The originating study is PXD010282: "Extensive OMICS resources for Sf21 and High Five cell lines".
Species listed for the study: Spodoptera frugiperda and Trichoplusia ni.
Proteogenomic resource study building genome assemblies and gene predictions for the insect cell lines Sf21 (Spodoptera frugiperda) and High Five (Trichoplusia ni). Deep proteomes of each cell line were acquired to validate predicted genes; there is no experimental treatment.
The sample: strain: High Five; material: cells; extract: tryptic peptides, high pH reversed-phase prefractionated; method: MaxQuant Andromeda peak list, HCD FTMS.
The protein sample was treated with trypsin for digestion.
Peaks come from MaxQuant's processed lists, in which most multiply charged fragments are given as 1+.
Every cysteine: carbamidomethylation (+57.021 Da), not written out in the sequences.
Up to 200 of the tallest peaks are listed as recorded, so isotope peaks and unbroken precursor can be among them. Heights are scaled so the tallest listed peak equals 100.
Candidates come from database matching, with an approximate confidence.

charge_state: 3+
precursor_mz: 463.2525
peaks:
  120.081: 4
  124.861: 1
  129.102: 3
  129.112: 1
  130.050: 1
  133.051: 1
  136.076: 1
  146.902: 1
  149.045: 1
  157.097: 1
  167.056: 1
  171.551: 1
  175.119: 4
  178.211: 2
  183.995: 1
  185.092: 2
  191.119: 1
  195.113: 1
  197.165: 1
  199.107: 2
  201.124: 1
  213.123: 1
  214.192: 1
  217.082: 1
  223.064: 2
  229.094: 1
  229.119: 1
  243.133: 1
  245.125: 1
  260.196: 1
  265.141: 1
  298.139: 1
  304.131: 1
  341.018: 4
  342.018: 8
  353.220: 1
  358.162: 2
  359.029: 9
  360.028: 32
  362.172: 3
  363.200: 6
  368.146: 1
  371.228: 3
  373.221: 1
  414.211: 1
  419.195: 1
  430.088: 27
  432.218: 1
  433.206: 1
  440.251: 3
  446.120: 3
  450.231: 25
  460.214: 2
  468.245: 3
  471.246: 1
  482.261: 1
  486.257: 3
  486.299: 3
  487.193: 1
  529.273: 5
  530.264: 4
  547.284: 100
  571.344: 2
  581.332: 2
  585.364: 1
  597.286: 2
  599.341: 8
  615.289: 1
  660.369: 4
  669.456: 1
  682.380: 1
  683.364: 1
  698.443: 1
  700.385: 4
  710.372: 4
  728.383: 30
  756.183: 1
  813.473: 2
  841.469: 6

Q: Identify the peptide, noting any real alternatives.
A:
1. KLEDLELPSTSR: firm, 99%

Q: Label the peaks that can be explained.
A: 175.119 is y1, 363.200 is y3, 450.231 is y4, 547.284 is y5, 660.369 is y6, 371.228 is b3, 486.257 is b4, 599.341 is b5, 728.383 is b6, 841.469 is b7, 245.125 is y2-NH3, 432.218 is y4-H2O, 433.206 is y4-NH3, 529.273 is y5-H2O, 265.141 is y5-H2O++, 353.220 is b3-H2O, 468.245 is b4-H2O, 581.332 is b5-H2O, 710.372 is b6-H2O, 214.192 is a2, 571.344 is a5, 700.385 is a6, 813.473 is a7, 157.097 is int(PS-CO), 185.092 is int(PS), 201.124 is int(DL-CO), 229.119 is int(DL), 243.133 is int(LE), 358.162 is int(LED), 471.246 is int(LEDL)

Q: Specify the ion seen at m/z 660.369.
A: The identity of the m/z 660.369 peak is y6: the last 6 residues (LPSTSR), charge 1+.

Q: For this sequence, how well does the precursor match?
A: Theoretical m/z 463.2524; mass error +0.2 ppm.

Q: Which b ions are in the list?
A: b3, b4, b5, b6 and b7.